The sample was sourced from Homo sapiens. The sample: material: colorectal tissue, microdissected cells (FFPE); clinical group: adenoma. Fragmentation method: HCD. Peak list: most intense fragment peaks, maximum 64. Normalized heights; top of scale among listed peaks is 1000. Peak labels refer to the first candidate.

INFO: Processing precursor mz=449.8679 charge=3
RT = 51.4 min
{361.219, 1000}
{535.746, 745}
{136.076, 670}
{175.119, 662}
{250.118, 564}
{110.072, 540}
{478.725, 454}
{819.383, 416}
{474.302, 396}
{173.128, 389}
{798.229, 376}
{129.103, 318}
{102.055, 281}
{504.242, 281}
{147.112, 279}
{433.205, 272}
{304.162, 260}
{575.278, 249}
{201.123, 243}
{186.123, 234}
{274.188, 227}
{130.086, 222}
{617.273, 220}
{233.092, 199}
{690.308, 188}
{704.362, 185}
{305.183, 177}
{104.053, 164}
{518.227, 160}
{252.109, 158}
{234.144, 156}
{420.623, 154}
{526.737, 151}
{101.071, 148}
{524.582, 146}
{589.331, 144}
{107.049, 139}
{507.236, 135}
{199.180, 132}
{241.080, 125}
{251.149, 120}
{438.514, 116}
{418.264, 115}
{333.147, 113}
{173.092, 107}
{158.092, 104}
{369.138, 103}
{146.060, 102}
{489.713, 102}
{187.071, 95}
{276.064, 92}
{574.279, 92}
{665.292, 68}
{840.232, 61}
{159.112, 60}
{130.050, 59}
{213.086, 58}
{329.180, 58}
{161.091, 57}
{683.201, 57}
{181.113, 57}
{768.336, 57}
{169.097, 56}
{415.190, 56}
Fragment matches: 110.072 = Imm-H, 136.076 = Imm-Y, 158.092 = y1-NH3, 173.128 = int. LS-CO, 175.119 = y1, 181.113 = y3^2, 201.123 = int. LS, 250.118 = a2, 252.109 = int. GGH, 274.188 = y2, 361.219 = y3, 474.302 = y4, 478.725 = y8^2, 507.236 = y9^2, 526.737 = y10-H2O^2, 535.746 = y10^2, 589.331 = y5, 617.273 = y11^2, 704.362 = y6, 819.383 = y7
Sequence: NYGGHDDDLSVR
P(correct): 0.99
Molecular formula: C55H82N18O22
Theoretical neutral mass: 1346.5851 Da
Error: -2.4 ppm
Backbone bonds with an ion: 11 of 11
From protein: Ubiquitin carboxyl-terminal hydrolase 7 (USP7, Q93009)
Residues: 497-508
Measured neutral mass: 1346.582 Da
Residues whose order the peaks leave open: none